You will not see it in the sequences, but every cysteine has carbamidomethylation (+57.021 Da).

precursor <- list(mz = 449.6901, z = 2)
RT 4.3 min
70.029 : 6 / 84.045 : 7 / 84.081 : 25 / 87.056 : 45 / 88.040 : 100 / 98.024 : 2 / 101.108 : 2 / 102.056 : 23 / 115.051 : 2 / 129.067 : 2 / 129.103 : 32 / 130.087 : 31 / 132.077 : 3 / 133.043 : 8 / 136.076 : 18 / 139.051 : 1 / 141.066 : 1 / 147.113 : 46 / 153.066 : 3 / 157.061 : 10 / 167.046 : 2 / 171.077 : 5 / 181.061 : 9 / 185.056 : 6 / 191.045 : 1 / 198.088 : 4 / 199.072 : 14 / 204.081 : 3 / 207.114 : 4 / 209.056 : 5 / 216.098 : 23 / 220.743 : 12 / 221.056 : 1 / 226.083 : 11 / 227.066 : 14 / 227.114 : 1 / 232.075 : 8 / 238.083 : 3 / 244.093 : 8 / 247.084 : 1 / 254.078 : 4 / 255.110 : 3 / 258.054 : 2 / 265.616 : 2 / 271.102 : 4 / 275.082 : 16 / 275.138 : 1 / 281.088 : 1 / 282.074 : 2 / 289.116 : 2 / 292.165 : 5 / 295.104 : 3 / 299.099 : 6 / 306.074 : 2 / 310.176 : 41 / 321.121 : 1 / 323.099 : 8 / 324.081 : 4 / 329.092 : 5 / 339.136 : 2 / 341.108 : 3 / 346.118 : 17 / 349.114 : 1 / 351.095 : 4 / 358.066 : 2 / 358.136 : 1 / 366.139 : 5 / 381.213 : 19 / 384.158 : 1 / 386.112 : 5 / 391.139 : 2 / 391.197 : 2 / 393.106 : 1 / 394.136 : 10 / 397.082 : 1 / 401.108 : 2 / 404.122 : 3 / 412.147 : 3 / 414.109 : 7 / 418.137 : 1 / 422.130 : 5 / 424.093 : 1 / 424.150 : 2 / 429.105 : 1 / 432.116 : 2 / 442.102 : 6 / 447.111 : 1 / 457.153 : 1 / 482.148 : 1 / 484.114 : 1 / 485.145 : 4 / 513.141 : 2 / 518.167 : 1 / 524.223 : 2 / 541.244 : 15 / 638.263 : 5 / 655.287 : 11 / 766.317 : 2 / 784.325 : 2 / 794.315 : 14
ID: NENCAYK - confident
PTMs: only the fixed ones
Share of listed intensity explained: 54%
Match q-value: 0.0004
Protein match: Serine/threonine protein kinase VPS15, putative (PF3D7_0823000, Q8IB64)
Residues: 231-237
Termini: one end was not made by the enzyme
Order not fixed by the main ion series: none
Explained peaks:
- Imm-E-H2O, 84.045
- Imm-K-NH3, 84.081
- a1, 87.056
- Imm-K, 101.108
- Imm-E, 102.056
- y1-H2O, 129.103
- y1-NH3, 130.087
- Imm-C(cam), 133.043
- Imm-Y, 136.076
- y1, 147.113
- a2, 216.098
- b2-H2O, 226.083
- b2-NH3, 227.066
- b2, 244.093
- y2-H2O, 292.165
- y2, 310.176
- b3-NH3, 341.108
- int(NCA), 346.118
- b3, 358.136
- y3, 381.213
- y6-NH3 2+, 384.158
- int(ENC-H2O), 386.112
- int(ENC), 404.122
- b4, 518.167
- y4-NH3, 524.223
- y4, 541.244
- y5-NH3, 638.263
- y5, 655.287
- y6-H2O, 766.317
- y6, 784.325

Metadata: The sample was taken from Plasmodium falciparum 3D7. Protein digestion was performed with trypsin. Acquired on Q Exactive HF with HCD.